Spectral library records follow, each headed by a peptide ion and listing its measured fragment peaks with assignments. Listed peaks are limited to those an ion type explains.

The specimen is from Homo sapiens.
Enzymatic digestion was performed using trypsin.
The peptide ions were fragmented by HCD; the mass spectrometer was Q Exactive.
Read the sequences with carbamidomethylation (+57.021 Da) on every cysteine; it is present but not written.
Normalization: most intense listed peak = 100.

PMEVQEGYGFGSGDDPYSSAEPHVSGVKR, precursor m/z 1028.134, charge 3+
- {229.10, 22%} b2
- {358.14, 58%} b3
- {440.26, 59%} y8++
- {457.21, 31%} b4
- {546.34, 32%} y5
- {583.81, 11%} y11++
- {585.27, 19%} b5
- {627.33, 16%} y12++
- {645.40, 17%} y6
- {714.30, 20%} b6
- {757.39, 100%} y14++
- {814.90, 21%} y15++
- {872.42, 11%} y16++
- {879.52, 92%} y8
- {900.92, 13%} y17++
- {934.39, 17%} b8
- {944.44, 15%} y18++
- {972.95, 36%} y19++
- {1008.56, 11%} y9
- {1022.13, 16%} parent-H2O+++
- {1046.48, 10%} y20++
- {1075.00, 60%} y21++
- {1079.59, 11%} y10
- {1138.49, 11%} b10
- {1156.52, 14%} y22++
- {1166.63, 13%} y11
- {1185.04, 60%} y23++
- {1240.55, 11%} y24-H2O++
- {1249.57, 42%} y24++
- {1253.65, 15%} y12
- {1305.08, 28%} y25-NH3++
- {1313.60, 40%} y25++
- {1363.13, 31%} y26++
- {1427.65, 24%} y27++
- {1454.58, 9%} b14
- {1513.77, 41%} y14
- {1569.61, 31%} b15
Certainty: secure

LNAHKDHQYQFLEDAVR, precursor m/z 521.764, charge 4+
- {175.12, 26%} y1
- {187.07, 4%} internal DA
- {228.13, 9%} b2
- {243.13, 3%} internal LE
- {257.16, 4%} y2-NH3
- {274.19, 12%} y2
- {292.13, 4%} internal QY
- {345.22, 35%} y3
- {412.53, 7%} b10+++
- {460.25, 64%} y4
- {472.74, 10%} b8++
- {554.27, 9%} b9++
- {571.28, 21%} y5-H2O
- {589.29, 100%} y5
- {609.29, 5%} b10-H2O++
- {609.79, 11%} b10-NH3++
- {618.30, 63%} b10++
- {682.82, 4%} b11-H2O++
- {683.32, 15%} b11-NH3++
- {691.83, 64%} b11++
- {702.38, 15%} y6
- {739.86, 2%} b12-NH3++
- {748.37, 10%} b12++
- {849.44, 4%} y7
Certainty: secure